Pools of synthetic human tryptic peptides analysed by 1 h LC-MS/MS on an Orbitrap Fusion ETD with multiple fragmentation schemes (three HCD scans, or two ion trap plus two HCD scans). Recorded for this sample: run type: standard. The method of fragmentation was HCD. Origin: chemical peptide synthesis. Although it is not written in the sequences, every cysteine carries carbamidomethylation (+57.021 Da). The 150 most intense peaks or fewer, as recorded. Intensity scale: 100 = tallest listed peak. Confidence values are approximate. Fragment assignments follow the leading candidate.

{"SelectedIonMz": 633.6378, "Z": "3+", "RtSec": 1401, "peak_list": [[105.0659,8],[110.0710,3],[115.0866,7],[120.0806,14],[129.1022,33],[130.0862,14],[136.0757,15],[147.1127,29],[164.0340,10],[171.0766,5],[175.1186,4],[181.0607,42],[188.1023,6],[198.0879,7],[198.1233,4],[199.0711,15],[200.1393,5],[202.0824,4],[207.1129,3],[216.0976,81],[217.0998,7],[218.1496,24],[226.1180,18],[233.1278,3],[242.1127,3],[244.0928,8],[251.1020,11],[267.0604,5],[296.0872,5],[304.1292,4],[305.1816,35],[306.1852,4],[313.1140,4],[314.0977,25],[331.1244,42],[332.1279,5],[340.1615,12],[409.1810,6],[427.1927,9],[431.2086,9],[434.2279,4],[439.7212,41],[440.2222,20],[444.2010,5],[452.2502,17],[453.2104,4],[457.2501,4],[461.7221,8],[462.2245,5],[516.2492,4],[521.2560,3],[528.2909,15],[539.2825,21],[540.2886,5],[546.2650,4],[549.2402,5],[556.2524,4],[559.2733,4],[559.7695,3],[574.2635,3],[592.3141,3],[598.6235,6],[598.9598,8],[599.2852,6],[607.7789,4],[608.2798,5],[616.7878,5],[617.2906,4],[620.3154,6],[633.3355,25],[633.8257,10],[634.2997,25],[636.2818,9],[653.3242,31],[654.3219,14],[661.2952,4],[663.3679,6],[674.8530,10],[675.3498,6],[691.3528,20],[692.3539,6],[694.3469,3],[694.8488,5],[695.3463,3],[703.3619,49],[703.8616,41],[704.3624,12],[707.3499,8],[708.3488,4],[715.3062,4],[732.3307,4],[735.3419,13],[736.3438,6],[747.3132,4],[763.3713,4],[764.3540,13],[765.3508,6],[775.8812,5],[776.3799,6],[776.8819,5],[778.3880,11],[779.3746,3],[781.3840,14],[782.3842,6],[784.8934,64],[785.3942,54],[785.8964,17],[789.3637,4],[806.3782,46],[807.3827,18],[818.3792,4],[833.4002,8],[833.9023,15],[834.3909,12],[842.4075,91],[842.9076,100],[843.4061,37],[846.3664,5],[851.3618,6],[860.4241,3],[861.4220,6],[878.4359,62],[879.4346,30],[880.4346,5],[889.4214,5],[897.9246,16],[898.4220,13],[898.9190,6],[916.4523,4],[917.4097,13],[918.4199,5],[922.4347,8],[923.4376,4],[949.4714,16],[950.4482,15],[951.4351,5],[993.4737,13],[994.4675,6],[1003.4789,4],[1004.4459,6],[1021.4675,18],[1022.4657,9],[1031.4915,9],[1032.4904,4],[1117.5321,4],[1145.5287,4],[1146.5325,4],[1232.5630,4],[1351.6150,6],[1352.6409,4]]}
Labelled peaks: 147.1127 is y1, 218.1496 is y2, 305.1816 is y3, 452.2502 is y4, 539.2825 is y5, 653.3242 is y6, 781.3840 is y7, 878.4359 is y8, 439.7212 is y8++, 949.4714 is y9, 674.8530 is y13++, 703.3619 is y14++, 784.8934 is y15++, 842.4075 is y16++, 216.0976 is b2, 331.1244 is b3, 851.3618 is b8, 1021.4675 is b10, 129.1022 is y1-H2O, 130.0862 is y1-NH3, 200.1393 is y2-H2O, 763.3713 is y7-H2O, 764.3540 is y7-NH3, 860.4241 is y8-H2O, 431.2086 is y8-NH3++, 694.8488 is y14-NH3++, 775.8812 is y15-H2O++, 776.3799 is y15-NH3++, 833.4002 is y16-H2O++, 897.9246 is y17-NH3++, 198.0879 is b2-H2O, 199.0711 is b2-NH3, 313.1140 is b3-H2O, 314.0977 is b3-NH3, 1004.4459 is b10-NH3, 188.1023 is a2, 993.4737 is a10, 198.1233 is internal-PQ-CO, 202.0824 is internal-NS, 226.1180 is internal-PQ, 244.0928 is internal-QD, 340.1615 is internal-PQN, 427.1927 is internal-PQNS, 574.2635 is internal-PQNSF, 661.2952 is internal-PQNSFS, 120.0806 is immonium F, 136.0757 is immonium Y, 217.0998 is b2 isotope, 306.1852 is y3 isotope, 332.1279 is b3 isotope, 440.2222 is y8++ isotope, 540.2886 is y5 isotope, 654.3219 is y6 isotope, 675.3498 is y13++ isotope, 695.3463 is y14-NH3++ isotope, 703.8616 is y14++ isotope, 704.3624 is y14++ 2nd isotope, 765.3508 is y7-NH3 isotope, 776.8819 is y15-NH3++ isotope, 782.3842 is y7 isotope, 785.3942 is y15++ isotope, 785.8964 is y15++ 2nd isotope, 833.9023 is y16-H2O++ isotope, 842.9076 is y16++ isotope, 843.4061 is y16++ 2nd isotope, 879.4346 is y8 isotope, 880.4346 is y8 2nd isotope, 898.4220 is y17-NH3++ isotope, 898.9190 is y17-NH3++ 2nd isotope, 1022.4657 is b10 isotope
Ranking:
* SQDYGGRSVAPQNSFSAK | confident, 99%
Chemical formula: C80H123N25O29 | Precursor mass error: -0.1 ppm | Intensity explained: 70% | Bonds covered: 14 of 17 | Precursor neutral mass: 1897.892 Da